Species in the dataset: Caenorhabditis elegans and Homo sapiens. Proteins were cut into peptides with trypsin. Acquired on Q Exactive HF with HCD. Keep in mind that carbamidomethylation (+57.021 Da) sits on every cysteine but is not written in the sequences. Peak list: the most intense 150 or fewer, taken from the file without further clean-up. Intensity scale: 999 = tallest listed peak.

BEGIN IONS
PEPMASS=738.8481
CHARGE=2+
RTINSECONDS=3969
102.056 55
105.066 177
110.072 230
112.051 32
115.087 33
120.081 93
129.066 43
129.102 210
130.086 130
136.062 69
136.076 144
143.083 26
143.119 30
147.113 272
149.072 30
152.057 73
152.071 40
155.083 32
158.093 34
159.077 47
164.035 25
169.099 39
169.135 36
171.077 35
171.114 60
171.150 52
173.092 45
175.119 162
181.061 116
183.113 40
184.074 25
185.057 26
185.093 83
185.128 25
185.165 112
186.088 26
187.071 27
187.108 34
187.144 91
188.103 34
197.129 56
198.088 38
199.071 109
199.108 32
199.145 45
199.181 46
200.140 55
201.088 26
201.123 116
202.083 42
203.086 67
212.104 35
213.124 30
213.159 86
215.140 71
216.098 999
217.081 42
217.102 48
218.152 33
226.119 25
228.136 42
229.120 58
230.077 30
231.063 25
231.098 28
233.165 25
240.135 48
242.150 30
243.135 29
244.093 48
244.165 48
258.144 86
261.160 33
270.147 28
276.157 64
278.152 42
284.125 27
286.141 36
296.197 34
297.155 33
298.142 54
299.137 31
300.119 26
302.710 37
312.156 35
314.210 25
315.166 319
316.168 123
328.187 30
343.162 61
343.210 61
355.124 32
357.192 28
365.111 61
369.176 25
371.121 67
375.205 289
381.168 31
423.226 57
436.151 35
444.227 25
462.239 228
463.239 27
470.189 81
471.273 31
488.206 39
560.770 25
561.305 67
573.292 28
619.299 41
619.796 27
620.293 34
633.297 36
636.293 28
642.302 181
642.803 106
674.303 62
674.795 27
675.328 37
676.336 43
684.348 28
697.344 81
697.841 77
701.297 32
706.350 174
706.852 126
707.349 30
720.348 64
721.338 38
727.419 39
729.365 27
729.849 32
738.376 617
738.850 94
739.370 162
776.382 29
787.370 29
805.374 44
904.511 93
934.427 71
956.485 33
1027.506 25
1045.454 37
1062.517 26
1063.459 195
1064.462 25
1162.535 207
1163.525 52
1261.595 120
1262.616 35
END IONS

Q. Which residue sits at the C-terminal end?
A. K, that is, lysine.

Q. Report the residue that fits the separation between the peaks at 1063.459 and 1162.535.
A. gap=99.076; residue=valine (V); residue mass=99.068

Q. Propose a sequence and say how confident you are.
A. SQVVEEEDVSPMK (prob. 99%)

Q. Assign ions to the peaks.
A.
147.113 → y1
278.152 → y2
375.205 → y3
462.239 → y4
561.305 → y5
676.336 → y6
805.374 → y7
934.427 → y8
1063.459 → y9
1162.535 → y10
1261.595 → y11
216.098 → b2
315.166 → b3
129.102 → y1-H2O
130.086 → y1-NH3
357.192 → y3-H2O
444.227 → y4-H2O
787.370 → y7-H2O
1045.454 → y9-H2O
198.088 → b2-H2O
199.071 → b2-NH3
297.155 → b3-H2O
298.142 → b3-NH3
188.103 → a2
729.849 → parent-H2O²⁺
738.850 → parent²⁺
328.187 → int VVE
102.056 → Imm-E
217.102 → b2 13C
316.168 → b3 13C
463.239 → y4 13C
1064.462 → y9 13C